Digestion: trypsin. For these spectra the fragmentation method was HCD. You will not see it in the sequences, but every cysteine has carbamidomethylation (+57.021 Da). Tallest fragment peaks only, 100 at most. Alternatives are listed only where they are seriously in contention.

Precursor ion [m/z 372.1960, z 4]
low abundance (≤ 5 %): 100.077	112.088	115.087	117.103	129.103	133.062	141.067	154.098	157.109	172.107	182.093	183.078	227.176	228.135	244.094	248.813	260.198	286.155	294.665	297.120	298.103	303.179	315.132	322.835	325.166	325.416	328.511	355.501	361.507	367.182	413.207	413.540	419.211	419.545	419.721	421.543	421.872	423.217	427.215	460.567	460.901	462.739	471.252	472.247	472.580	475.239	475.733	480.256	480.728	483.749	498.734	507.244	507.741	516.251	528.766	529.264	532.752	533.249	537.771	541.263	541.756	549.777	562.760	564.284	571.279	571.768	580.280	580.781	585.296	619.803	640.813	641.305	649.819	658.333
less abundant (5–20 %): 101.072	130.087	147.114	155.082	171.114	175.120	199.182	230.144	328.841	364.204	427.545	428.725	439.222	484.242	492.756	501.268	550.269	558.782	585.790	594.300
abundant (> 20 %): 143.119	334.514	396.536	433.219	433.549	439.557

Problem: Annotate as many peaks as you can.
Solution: 175.12 = y1+ +R | 303.18 = y2+ +Q | 230.14 = y3++ +R | 294.67 = y4++ +E | 248.81 = y5+++ +R | 501.27 = y7++ +QE | 334.51 = y7+++ | 558.78 = y8++ +D | 594.30 = y9++ +A | 396.54 = y9+++ | 658.33 = y10++ +Q | 439.22 = y10+++ | 472.25 = y11+++ +V | 171.11 = b2+ +AV | 157.11 = y1-H2O+ | 286.16 = y2-NH3+ | 364.20 = y5-NH3++ | 428.73 = y6-NH3++ | 492.76 = y7-NH3++ | 549.78 = y8-H2O++ | 550.27 = y8-NH3++ | 585.30 = y9-H2O++ | 585.79 = y9-NH3++ | 649.82 = y10-NH3++ | 143.12 = a2+ | 315.13 = int QAD | 101.07 = immonium Q | 112.09 = immonium R-NH3 | 439.56 = y10+++ M+1 | 472.58 = y11+++ M+1

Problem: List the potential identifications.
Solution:
1. AVQADQERERQR, 99%